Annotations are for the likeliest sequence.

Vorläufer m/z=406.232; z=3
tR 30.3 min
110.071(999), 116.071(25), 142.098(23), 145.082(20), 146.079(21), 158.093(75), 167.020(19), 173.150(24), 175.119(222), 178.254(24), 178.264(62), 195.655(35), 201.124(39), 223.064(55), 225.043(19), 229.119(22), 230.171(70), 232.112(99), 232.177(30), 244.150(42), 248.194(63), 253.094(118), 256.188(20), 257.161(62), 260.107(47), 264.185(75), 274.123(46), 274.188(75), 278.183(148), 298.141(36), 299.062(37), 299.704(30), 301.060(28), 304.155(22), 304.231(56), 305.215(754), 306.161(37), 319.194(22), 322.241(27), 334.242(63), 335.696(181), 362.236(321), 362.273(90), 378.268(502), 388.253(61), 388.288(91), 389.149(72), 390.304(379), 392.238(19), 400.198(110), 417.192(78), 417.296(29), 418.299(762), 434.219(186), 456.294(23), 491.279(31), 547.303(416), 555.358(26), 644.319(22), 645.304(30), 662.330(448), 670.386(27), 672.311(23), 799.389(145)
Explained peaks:
y1 175.12
y2 274.19
y3 434.22
y4 547.30
y5 662.33
y6 799.39
y6++ 400.20
b1 418.30
b2 555.36
b2++ 278.18
b3 670.39
b3++ 335.70
b4++ 392.24
y1-NH3 158.09
y2-NH3 257.16
y3-NH3 417.19
y5-H2O 644.32
y5-NH3 645.30
a1 390.30
int. DL-CO 201.12
int. DL 229.12
int. C(cam)V-CO 232.11
int. HD 253.09
int. C(cam)V 260.11
int. LC(cam) 274.12
int. DLC(cam) 389.15
immonium H 110.07
intact tag 305.22
Possible sequences:
1. (tmtpro)-IHDLC(cam)VR	very strong
Mods: a TMTpro tag on the N-terminus and carbamidomethylation on C5 | Calculated monoisotopic mass: 1215.6719 Da | Share of listed intensity explained: 72% | Bonds covered: 6 of 6 | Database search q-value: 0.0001 | Source protein: ATP-binding cassette sub-family C member 9 (Abcc9, P70170) | Position in protein: 1311-1317 | Observed mass: 1215.674 Da

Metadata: The specimen is from Mus musculus. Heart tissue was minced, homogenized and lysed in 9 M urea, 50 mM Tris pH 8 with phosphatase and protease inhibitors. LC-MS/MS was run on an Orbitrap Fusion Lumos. Experimental condition: material: heart. The protein sample was treated with trypsin for digestion. The mass spectrometer used was Orbitrap Fusion Lumos, with HCD as the fragmentation method.